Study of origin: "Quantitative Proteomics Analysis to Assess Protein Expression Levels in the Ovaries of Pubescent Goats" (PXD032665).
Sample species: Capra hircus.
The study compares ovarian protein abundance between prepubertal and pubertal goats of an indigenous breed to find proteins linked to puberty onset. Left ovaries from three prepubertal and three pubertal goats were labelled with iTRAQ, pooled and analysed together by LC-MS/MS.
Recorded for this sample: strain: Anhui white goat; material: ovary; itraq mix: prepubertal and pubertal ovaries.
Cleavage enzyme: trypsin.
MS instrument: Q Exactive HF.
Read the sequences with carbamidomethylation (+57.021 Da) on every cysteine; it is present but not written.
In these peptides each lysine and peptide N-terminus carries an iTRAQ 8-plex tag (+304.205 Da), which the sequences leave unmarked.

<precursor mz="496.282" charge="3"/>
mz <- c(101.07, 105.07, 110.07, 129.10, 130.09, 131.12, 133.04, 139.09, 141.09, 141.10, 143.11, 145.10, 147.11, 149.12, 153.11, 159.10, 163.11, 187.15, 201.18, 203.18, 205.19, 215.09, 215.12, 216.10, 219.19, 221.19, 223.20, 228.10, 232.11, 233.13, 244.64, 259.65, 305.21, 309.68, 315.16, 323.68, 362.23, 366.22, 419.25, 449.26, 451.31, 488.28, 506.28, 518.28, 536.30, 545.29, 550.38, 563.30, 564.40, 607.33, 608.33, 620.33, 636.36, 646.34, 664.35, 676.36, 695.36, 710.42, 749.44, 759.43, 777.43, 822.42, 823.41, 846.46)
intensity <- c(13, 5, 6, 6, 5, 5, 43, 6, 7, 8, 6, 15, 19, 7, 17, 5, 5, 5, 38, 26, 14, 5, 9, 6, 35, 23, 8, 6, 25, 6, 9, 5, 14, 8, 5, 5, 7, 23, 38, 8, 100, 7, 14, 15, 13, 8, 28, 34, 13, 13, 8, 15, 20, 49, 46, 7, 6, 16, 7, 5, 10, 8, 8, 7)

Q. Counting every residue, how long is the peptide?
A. Residue count: 8.

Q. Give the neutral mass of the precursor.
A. Take the m/z, subtract 1.00728, multiply what remains by 3, and you get 1485.824 Da.

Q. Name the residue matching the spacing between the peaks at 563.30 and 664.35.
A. Gap 101.05: threonine (T), residue mass 101.05.

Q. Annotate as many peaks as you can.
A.
Imm-C(cam)	133.04
cleaved tag	305.21
b1+	419.25
y1+	451.31
b2-H2O+	488.28
b2+	506.28
b3-H2O+	545.29
y2+	550.38
b3+	563.30
a4+	636.36
b4-H2O+	646.34
b4+	664.35
y3+	710.42
a5+	749.44
b5-H2O+	759.43
b5+	777.43

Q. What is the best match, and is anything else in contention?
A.
1. NSGTICVK, probability 90%

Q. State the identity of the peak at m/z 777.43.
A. At m/z 777.43 the ion is b5+, which denotes the first 5 residues (NSGTI), charge 1+.

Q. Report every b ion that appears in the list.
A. b1, b2, b3, b4 and b5.

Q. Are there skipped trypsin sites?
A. Missed cleavages: none.